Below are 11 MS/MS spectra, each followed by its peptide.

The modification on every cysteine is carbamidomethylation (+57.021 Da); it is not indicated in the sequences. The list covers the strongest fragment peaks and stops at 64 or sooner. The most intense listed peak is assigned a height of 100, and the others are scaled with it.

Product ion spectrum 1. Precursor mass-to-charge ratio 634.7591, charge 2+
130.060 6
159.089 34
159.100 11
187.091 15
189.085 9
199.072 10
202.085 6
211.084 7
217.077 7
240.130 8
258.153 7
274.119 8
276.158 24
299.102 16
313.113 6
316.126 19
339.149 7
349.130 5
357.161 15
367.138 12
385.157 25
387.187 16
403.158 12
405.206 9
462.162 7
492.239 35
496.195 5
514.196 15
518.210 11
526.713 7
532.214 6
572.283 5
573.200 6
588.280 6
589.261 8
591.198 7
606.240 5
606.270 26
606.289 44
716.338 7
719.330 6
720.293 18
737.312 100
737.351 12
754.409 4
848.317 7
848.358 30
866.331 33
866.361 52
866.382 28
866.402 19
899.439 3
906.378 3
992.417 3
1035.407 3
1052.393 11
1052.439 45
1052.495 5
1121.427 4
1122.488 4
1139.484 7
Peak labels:
m/z 276.16: y2 +EK
m/z 405.21: y3 +E
m/z 492.24: y4 +S
m/z 606.27: y5 +N
m/z 737.31: y6 +M
m/z 866.36: y7 +E
m/z 1052.44: y8 +W
m/z 526.71: y8^2
m/z 1139.48: y9 +S
m/z 403.16: b3 +ESW
m/z 532.21: b4 +E
m/z 387.19: y3-H2O
m/z 589.26: y5-NH3
m/z 720.29: y6-NH3
m/z 848.36: y7-H2O
m/z 1035.41: y8-NH3
m/z 518.21: y8-NH3^2
m/z 199.07: b2-H2O
m/z 385.16: b3-H2O
m/z 514.20: b4-H2O
m/z 189.09: a2
m/z 202.09: int(NS)
m/z 274.12: int(SW)
m/z 159.09: W immonium
Top candidate: ESWEMNSEEK (99%)
PTMs: none
Protein: Peptidyl-prolyl cis-trans isomerase FKBP4 (FKBP4, Q02790)
Position in protein: 257-266
Order taken from the database: E9-K10

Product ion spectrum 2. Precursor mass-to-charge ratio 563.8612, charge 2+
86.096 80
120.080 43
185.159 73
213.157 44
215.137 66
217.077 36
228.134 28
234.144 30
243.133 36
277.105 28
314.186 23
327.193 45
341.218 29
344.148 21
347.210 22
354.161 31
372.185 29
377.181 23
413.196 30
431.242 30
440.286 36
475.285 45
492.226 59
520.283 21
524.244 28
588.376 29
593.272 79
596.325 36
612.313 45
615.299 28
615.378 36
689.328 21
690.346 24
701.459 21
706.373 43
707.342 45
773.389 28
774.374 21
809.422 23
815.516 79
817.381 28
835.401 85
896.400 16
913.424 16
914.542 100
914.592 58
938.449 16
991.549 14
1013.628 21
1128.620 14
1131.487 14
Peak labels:
m/z 234.14: y2 +SK
m/z 475.29: y4 +QL
m/z 588.38: y5 +L
m/z 701.46: y6 +L
m/z 1013.63: y9 +VVN
m/z 213.16: b2 +LV
m/z 86.10: L/I immonium
Top candidate: LVVNLLQLSK (90%)
PTMs: none
Protein: Serine-protein kinase ATM (ATM, Q13315)
Position in protein: 1647-1656
Order taken from the database: V3-N4, Q7-L8, S9-K10

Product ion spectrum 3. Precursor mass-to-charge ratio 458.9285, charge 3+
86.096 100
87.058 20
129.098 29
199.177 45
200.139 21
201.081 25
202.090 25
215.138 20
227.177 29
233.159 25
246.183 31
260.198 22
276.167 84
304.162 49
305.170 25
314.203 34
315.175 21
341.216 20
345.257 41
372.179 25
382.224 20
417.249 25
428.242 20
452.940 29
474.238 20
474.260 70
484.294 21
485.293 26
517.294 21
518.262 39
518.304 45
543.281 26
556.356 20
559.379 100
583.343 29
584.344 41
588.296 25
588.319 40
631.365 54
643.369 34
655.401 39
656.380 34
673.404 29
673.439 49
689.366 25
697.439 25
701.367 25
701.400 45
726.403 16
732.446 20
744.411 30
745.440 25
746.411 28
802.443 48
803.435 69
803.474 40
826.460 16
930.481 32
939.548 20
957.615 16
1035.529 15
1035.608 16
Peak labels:
m/z 260.20: y2 +LK
m/z 631.37: y5 +LEE
m/z 1035.53: y9
m/z 518.26: y9^2
m/z 227.18: b2 +LI
m/z 643.37: b6
m/z 744.41: b7 +T
m/z 930.48: y8-H2O
m/z 726.40: b7-H2O
m/z 199.18: a2
m/z 372.18: int(LEE)
m/z 86.10: L/I immonium
Top candidate: LILSTDTLEELK (85%); else something unlisted (15%)
PTMs: none
Protein: Ubiquinol-cytochrome c reductase complex assembly factor 2 (UQCC2, Q9BRT2)
Position in protein: 90-101
Order taken from the database: S4-D6, L8-E10, L11-K12

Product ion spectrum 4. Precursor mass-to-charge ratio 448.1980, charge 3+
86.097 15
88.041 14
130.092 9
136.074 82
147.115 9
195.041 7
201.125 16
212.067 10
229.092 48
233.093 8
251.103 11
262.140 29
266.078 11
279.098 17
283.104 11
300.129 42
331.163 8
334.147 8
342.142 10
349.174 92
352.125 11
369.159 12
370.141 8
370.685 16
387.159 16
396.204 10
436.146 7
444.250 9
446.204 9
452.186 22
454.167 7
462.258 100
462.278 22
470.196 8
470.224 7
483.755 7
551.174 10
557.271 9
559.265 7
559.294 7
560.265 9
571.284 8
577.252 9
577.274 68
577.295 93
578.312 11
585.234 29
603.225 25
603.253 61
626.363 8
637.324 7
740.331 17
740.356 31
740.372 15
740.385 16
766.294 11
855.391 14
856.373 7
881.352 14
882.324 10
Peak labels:
m/z 147.12: y1 +K
m/z 262.14: y2 +D
m/z 349.17: y3 +S
m/z 462.26: y4 +L
m/z 577.27: y5 +D
m/z 740.36: y6 +Y
m/z 229.09: b2 +NN
m/z 300.13: b3 +A
m/z 387.16: b4 +S
m/z 766.29: b7 +TDY
m/z 331.16: y3-H2O
m/z 444.25: y4-H2O
m/z 559.27: y5-H2O
m/z 560.27: y5-NH3
m/z 212.07: b2-NH3
m/z 283.10: b3-NH3
m/z 369.16: b4-H2O
m/z 370.14: b4-NH3
m/z 470.20: b5-H2O
m/z 585.23: b6-H2O
m/z 201.13: int(LS)
m/z 251.10: int(DY-CO)
m/z 279.10: int(DY)
m/z 86.10: L/I immonium
m/z 136.07: Y immonium
Top candidate: NNASTDYDLSDK (99%)
PTMs: none
Protein: Large ribosomal subunit protein uL3 (RPL3, P39023)
Position in protein: 301-312
Order taken from the database: T5-D6

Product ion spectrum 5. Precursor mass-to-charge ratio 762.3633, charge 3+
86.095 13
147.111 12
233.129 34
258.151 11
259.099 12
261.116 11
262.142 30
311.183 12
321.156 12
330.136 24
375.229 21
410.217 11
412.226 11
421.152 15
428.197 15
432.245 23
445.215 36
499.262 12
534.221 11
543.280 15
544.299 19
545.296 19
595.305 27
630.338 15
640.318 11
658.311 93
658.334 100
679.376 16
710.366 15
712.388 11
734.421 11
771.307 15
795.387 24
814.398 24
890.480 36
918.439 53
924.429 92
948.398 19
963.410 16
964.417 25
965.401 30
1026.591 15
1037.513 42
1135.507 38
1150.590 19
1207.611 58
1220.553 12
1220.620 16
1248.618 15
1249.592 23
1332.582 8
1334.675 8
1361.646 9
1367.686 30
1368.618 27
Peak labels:
m/z 147.11: y1 +K
m/z 262.14: y2 +D
m/z 375.23: y3 +L
m/z 432.25: y4 +G
m/z 595.31: y5 +Y
m/z 795.39: y7 +EA
m/z 924.43: y8 +E
m/z 1037.51: y9 +I
m/z 1150.59: y10 +L
m/z 1207.61: y11 +G
m/z 814.40: y14^2 +PYC
m/z 445.22: b5
m/z 658.33: b7 +VN
m/z 918.44: b9 +PY
m/z 1135.51: b11 +CG
m/z 1361.65: b13 +LI
m/z 428.20: b5-NH3
m/z 640.32: b7-H2O
m/z 321.16: b7-NH3^2
m/z 421.15: int(PYC)
m/z 86.10: L/I immonium
Top candidate: RSGSGVNPYCGLIEEAYGLDK (99%)
PTMs: only the fixed ones
Protein: Importin subunit alpha-7 (KPNA6, O60684)
Position in protein: 458-478
Order taken from the database: R1-G5, V6-N7, P8-Y9, E15-A16

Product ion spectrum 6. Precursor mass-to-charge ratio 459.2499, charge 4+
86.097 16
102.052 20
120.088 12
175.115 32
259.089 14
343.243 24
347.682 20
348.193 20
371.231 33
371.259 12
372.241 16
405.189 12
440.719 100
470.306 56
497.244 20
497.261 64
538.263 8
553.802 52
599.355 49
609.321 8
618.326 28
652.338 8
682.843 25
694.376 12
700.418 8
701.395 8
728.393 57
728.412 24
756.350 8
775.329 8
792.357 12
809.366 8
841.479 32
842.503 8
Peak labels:
m/z 694.38: y5
m/z 347.68: y5^2
m/z 440.72: y7^2 +AD
m/z 497.26: y8^2 +L
m/z 553.80: y9^2 +L
m/z 618.33: y10^2 +E
m/z 682.84: y11^2 +E
m/z 470.31: b4
m/z 599.36: b5 +E
m/z 728.39: b6 +E
m/z 841.48: b7 +L
m/z 792.36: y6-NH3
m/z 609.32: y10-H2O^2
m/z 343.24: a3
m/z 86.10: L/I immonium
Top candidate: RTIVEELLADSEFRR (90%)
PTMs: none
Protein: Deoxynucleotidyltransferase terminal-interacting protein 2 (DNTTIP2, Q5QJE6)
Position in protein: 712-726
Order taken from the database: R1-V4, A9-D10, S11-R15

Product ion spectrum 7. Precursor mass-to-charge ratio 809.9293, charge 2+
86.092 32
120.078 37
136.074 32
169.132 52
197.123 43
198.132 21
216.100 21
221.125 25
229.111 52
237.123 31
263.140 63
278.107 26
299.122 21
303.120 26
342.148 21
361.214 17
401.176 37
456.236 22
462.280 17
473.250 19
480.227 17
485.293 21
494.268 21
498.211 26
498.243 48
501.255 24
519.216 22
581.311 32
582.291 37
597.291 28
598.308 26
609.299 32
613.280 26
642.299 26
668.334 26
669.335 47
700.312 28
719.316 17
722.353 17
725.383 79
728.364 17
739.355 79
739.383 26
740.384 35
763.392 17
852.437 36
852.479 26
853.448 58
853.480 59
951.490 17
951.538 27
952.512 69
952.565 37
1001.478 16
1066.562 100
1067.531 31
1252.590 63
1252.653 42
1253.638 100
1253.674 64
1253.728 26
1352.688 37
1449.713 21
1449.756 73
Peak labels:
m/z 361.21: y3 +VSR
m/z 581.31: y5 +GY
m/z 739.38: y7 +AS
m/z 852.48: y8 +L
m/z 1066.56: y10 +DV
m/z 1252.65: y11 +W
m/z 668.33: b6
m/z 951.54: b9 +VLA
m/z 722.35: y7-NH3
m/z 136.07: Y immonium
Top candidate: AVPVWDVLASGYVSR (90%)
PTMs: none
Protein: Epiplakin (EPPK1, P58107)
Order taken from the database: A1-V4, G11-Y12, V13-R15

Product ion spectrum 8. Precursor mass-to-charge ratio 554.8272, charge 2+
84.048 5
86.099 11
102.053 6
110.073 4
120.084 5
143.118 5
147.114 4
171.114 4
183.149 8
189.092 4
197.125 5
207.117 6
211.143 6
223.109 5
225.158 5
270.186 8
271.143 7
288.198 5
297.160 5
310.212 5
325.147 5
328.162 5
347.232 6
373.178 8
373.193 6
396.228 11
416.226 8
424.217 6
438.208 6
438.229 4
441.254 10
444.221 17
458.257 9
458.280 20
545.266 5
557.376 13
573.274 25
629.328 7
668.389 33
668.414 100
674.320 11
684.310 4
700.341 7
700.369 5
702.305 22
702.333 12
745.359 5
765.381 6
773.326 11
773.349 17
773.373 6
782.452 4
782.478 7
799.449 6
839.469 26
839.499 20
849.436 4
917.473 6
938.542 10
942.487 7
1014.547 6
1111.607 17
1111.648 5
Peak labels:
m/z 458.28: y4
m/z 668.41: y6 +PL
m/z 782.45: y7 +N
m/z 839.47: y8 +G
m/z 938.54: y9 +V
m/z 171.11: b2 +GL
m/z 270.19: b3 +V
m/z 441.25: b5 +GN
m/z 424.22: b5-NH3
m/z 143.12: a2
m/z 271.14: int(VGN)
m/z 86.10: L/I immonium
Top candidate: GLVGNPLPSVR (99%)
PTMs: none
Protein: HEAT repeat-containing protein 1 (HEATR1, Q9H583)
Position in protein: 1606-1616
Order taken from the database: G1-L2, P6-L7, P8-R11

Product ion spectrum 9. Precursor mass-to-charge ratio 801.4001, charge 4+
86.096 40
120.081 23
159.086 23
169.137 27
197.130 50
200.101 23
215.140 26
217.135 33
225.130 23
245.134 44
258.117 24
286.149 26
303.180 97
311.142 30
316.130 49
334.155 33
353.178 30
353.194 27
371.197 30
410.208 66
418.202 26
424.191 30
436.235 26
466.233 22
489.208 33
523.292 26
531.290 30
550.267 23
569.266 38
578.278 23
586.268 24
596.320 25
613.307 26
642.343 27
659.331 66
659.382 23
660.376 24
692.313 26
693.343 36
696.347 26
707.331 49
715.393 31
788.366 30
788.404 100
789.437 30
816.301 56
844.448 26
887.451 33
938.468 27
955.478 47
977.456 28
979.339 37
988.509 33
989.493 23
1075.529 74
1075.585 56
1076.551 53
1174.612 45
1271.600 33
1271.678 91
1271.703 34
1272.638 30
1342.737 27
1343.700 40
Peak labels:
m/z 303.18: y2 +QR
m/z 418.20: y3 +D
m/z 531.29: y4 +L
m/z 788.40: y6 +EQ
m/z 887.45: y7 +V
m/z 988.51: y8 +T
m/z 1075.53: y9 +S
m/z 1174.61: y10 +V
m/z 1271.68: y11 +P
m/z 371.20: b3 +ELQ
m/z 955.48: b9
m/z 286.15: y2-NH3
m/z 353.18: b3-H2O
m/z 410.21: b4-H2O
m/z 523.29: b5-H2O
m/z 696.35: b7-NH3
m/z 938.47: b9-NH3
m/z 215.14: a2
m/z 578.28: int(PFFW)
m/z 86.10: L/I immonium
m/z 120.08: F immonium
Top candidate: ELQGLATNQPFFWEAQAPVSTVEQLDQR (90%)
PTMs: none
Protein: Probable ATP-dependent RNA helicase DDX49 (DDX49, Q9Y6V7)
Position in protein: 195-222
Order taken from the database: E1-Q3, G4-Q9, P10-A17, E23-Q24, Q27-R28

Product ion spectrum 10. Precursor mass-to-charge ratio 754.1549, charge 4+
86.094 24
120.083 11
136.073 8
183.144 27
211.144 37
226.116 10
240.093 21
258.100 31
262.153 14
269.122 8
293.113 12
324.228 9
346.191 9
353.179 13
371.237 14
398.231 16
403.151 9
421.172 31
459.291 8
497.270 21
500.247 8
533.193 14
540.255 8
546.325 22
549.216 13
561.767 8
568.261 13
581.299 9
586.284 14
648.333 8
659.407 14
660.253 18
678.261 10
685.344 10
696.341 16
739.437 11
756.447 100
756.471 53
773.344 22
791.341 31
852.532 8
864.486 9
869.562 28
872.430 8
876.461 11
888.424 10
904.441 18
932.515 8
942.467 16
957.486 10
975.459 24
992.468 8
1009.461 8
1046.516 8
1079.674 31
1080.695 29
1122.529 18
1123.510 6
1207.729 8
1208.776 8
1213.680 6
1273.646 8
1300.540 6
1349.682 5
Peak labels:
m/z 459.29: y4
m/z 546.33: y5 +S
m/z 659.41: y6 +I
m/z 756.47: y7 +P
m/z 869.56: y8 +I
m/z 1079.67: y10 +PI
m/z 1207.73: y12 +GA
m/z 421.17: b3 +EQY
m/z 678.26: b5 +EQ
m/z 904.44: b7 +IL
m/z 975.46: b8 +A
m/z 1122.53: b9 +F
m/z 1349.68: b11 +VQ
m/z 739.44: y7-NH3
m/z 852.53: y8-NH3
m/z 240.09: b2-H2O
m/z 533.19: b4-NH3
m/z 660.25: b5-H2O
m/z 773.34: b6-H2O
m/z 957.49: b8-H2O
m/z 211.14: int(PI)
m/z 226.12: int(GAP)
m/z 293.11: int(YE)
m/z 324.23: int(PII)
m/z 497.27: int(PISAQ)
m/z 86.09: L/I immonium
m/z 120.08: F immonium
m/z 136.07: Y immonium
Top candidate: EQYEQILAFVQGTVAEGAPIIPISAQLK (90%)
PTMs: none
Order taken from the database: E1-Y3, E4-Q5, V10-Q11, G12-E16, G17-A18, P19-I20, A25-K28

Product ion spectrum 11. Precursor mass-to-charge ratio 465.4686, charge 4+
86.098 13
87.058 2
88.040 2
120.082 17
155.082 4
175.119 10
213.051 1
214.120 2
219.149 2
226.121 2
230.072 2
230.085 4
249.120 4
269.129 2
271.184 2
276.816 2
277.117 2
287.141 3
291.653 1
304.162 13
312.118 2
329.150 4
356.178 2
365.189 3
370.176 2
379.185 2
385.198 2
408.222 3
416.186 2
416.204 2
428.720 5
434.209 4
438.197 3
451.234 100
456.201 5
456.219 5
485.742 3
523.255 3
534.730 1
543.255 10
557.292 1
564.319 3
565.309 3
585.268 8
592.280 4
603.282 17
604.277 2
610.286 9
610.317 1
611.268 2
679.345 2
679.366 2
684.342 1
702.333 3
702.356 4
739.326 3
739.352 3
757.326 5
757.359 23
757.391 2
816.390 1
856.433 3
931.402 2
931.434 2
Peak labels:
m/z 175.12: y1 +R
m/z 214.12: b3 +GVG
m/z 329.15: b4 +D
m/z 757.36: b8
m/z 931.43: b10 +SS
m/z 304.16: y5-H2O^2
m/z 456.20: y8-NH3^2
m/z 543.26: y10-NH3^2
m/z 739.35: b8-H2O
m/z 603.28: int(PAM[Oxidation]ISS)
m/z 86.10: L/I immonium
m/z 88.04: D immonium
Top candidate: GVGDPAM[Oxidation]ISSDTSYLSSR (90%)
PTMs: oxidation on M7
Protein: 1-aminocyclopropane-1-carboxylate synthase-like protein 1 (ACCS, Q96QU6)
Position in protein: 49-66
Order taken from the database: G1-G3, P5-I8, D11-S17

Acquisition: Origin (species): Homo sapiens. Deep single-shot proteome profiling of a human induced pluripotent stem cell line using a two-meter monolithic silica C18 capillary column without prefractionation. There are no experimental groups; runs appear to be repeated analyses of three samples. The peptides result from digestion with trypsin. What were the spectra measured on? TripleTOF 5600.